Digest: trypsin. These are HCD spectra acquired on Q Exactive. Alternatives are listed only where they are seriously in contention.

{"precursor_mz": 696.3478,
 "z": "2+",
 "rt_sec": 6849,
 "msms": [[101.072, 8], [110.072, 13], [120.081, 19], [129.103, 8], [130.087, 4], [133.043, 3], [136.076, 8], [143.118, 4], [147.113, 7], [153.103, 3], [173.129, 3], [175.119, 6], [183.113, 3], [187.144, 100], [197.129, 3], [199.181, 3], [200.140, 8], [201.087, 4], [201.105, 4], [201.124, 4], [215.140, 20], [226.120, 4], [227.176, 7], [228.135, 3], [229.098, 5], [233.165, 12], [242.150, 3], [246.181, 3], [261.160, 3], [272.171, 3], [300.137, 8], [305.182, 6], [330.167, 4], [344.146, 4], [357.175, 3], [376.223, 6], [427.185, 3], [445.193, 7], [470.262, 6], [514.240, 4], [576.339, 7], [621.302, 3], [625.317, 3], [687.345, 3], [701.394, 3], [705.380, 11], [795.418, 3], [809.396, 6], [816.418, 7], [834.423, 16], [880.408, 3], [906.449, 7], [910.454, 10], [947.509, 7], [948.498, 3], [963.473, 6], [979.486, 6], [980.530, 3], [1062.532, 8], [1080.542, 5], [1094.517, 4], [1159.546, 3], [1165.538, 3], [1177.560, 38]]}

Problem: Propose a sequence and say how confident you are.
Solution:
  TIDDLEESLASAK 99%

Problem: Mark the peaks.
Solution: a2 (187.14) | y11 (1177.56) | b2 (215.14) | y8 (834.42) | y7 (705.38) | y1-H2O (129.10) | y10 (1062.53) | y2-H2O (200.14) | y6 (576.34) | b4 (445.19) | y8-H2O (816.42) | y1 (147.11) | y9 (947.51) | y3 (305.18) | y4 (376.22) | b3 (330.17) | y1-NH3 (130.09) | int IDD (344.15) | y2-NH3 (201.12) | b4-H2O (427.19) | p-H2O^2 (687.35) | b2-H2O (197.13) | y11-H2O (1159.55)

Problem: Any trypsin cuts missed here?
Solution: No missed sites.

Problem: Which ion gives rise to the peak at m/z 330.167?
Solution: m/z 330.167: b3, the first 3 residues (TID), charge 1+.

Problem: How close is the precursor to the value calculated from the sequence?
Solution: With a calculated m/z of 696.3487, the error comes to -1.2 ppm.

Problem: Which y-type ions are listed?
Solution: y1, y3, y4, y6, y7, y8, y9, y10 and y11.